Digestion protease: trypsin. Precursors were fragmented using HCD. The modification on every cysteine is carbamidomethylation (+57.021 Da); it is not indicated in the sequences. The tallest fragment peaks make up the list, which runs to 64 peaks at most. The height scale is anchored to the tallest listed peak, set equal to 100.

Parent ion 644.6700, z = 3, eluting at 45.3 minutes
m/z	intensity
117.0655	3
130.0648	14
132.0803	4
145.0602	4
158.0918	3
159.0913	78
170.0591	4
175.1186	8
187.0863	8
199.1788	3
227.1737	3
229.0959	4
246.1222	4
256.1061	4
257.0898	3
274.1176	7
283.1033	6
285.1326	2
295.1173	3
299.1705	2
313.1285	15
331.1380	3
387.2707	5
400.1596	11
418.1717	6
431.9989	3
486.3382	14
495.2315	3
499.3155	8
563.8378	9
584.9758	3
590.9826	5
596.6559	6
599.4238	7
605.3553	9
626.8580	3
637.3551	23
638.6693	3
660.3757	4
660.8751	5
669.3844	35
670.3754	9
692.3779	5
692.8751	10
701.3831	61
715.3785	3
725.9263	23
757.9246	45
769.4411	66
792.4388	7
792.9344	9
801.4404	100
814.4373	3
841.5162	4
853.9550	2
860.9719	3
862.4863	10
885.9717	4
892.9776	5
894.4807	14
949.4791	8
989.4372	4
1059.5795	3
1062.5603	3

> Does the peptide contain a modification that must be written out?
Yes (oxidation on M7).

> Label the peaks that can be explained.
y1	175.1186
y3	387.2707
y4	486.3382
y5	599.4238
y8	841.5162
y9²⁺	499.3155
y10²⁺	563.8378
y11²⁺	637.3551
y12²⁺	701.3831
y13²⁺	757.9246
y14²⁺	801.4404
y15²⁺	894.4807
y15³⁺	596.6559
b2	145.0602
b3	331.1380
b4	418.1717
y1-NH3	158.0918
y11-CH4SO²⁺	605.3553
y12-CH4SO²⁺	669.3844
y12-H2O²⁺	692.3779
y12-NH3²⁺	692.8751
y13-CH4SO²⁺	725.9263
y14-CH4SO²⁺	769.4411
y14-H2O²⁺	792.4388
y14-NH3²⁺	792.9344
y15-CH4SO²⁺	862.4863
y15-NH3²⁺	885.9717
b3-H2O	313.1285
b4-H2O	400.1596
a2	117.0655
precursor-H2O³⁺	638.6693
int(SW-CO)	246.1222
int(SW-H2O)	256.1061
int(SW)	274.1176
int(NAL)	299.1705
imm(W)	159.0913

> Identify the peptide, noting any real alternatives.
- GSWSIQM(+15.99)ERGNALVVLR, probability 90%